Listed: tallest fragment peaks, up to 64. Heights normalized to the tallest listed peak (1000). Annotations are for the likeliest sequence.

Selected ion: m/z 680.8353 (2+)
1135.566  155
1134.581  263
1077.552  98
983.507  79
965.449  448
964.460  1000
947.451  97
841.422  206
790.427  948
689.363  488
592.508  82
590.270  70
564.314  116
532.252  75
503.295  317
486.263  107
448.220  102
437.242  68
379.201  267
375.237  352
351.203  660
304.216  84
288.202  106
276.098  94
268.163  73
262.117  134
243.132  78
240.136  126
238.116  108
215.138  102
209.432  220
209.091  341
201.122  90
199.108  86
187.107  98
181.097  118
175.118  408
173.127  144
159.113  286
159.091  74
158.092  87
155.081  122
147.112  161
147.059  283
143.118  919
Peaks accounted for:
175.118	y1 +R
288.202	y2 +L
375.237	y3 +S
503.295	y4 +Q
689.363	y5 +W
790.427	y6 +T
964.460	y7 +C[+71.0371]
1077.552	y8 +L
1134.581	y9 +G
158.092	y1-NH3
486.263	y4-NH3
947.451	y7-NH3
209.091	b2-H2O
379.201	b4-H2O
199.108	a2
155.081	internal PG
173.127	internal SL-CO
201.122	internal SL
268.163	internal PGL
159.091	Imm-W
Best hit: EPGLC[+71.0371]TWQSLR
How sure: high
Also possible: none found
Calculated monoisotopic mass: 1359.6605 Da | Error: -3.3 ppm | Intensity explained: 53% | Cleavages seen: 9 of 10 | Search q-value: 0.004 | Organism: Homo sapiens | Order not fixed by the main ion series: E1-P2

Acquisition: Sample organism: Homo sapiens. Digestion was done with trypsin. Spectra from Q Exactive HF.